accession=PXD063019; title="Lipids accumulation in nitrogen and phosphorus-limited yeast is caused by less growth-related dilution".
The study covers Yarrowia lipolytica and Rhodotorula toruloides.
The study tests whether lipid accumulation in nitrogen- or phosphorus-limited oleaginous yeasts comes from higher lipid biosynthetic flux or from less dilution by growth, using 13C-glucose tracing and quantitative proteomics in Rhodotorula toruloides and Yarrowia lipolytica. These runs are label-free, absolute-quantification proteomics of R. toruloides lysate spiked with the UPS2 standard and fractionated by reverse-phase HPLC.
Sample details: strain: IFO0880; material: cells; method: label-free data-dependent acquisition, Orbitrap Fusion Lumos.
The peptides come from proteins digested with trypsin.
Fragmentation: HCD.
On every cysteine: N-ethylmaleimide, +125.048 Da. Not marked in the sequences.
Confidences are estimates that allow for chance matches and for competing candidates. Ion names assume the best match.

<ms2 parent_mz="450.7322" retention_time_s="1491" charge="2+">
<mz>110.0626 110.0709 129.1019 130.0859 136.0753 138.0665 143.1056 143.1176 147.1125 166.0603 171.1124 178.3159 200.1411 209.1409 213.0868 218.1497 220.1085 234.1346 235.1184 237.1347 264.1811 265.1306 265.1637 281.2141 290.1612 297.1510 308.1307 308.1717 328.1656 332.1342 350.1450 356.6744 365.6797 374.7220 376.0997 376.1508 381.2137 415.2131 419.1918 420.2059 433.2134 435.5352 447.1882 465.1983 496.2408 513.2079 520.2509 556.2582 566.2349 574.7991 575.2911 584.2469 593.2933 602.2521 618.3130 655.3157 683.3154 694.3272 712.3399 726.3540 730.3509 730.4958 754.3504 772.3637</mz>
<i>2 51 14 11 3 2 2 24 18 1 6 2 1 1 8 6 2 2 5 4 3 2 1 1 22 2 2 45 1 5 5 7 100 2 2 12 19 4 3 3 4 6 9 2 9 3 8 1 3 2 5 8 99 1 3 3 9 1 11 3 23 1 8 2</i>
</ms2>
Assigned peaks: {"y(1)": 147.1125, "y(2)": 218.1497, "y(3)": 381.2137, "y(4)": 496.2408, "y(5)": 593.2933, "y(5)++": 297.1510, "y(6)": 730.3509, "y(6)++": 365.6797, "y(7)++": 415.2131, "b(2)": 171.1124, "b(3)": 308.1717, "b(5)": 520.2509, "b(6)": 683.3154, "b(7)": 754.3504, "y(1)-H2O": 129.1019, "y(1)-NH3": 130.0859, "y(2)-H2O": 200.1411, "y(6)-H2O": 712.3399, "y(6)-H2O++": 356.6744, "b(3)-H2O": 290.1612, "a(2)": 143.1176, "a(6)": 655.3157, "a(7)": 726.3540, "internal-VH-CO": 209.1409, "internal-PD": 213.0868, "internal-HP": 235.1184, "internal-VH": 237.1347, "internal-HPD": 350.1450, "internal-PDY": 376.1508, "internal-PDYA": 447.1882, "internal-HPDY": 513.2079, "imm H": 110.0709, "imm Y": 136.0753}
Top hit: AVHPDYAK - 0.99
Chemical formula: C41H61N11O12; Calculated mass: 899.4501 Da; Error: -0.3 ppm; Explained intensity: 87%; Bond coverage: 7 of 7; Precursor neutral mass: 899.450 Da; Termini: one end was not made by the enzyme; Order taken from the database: none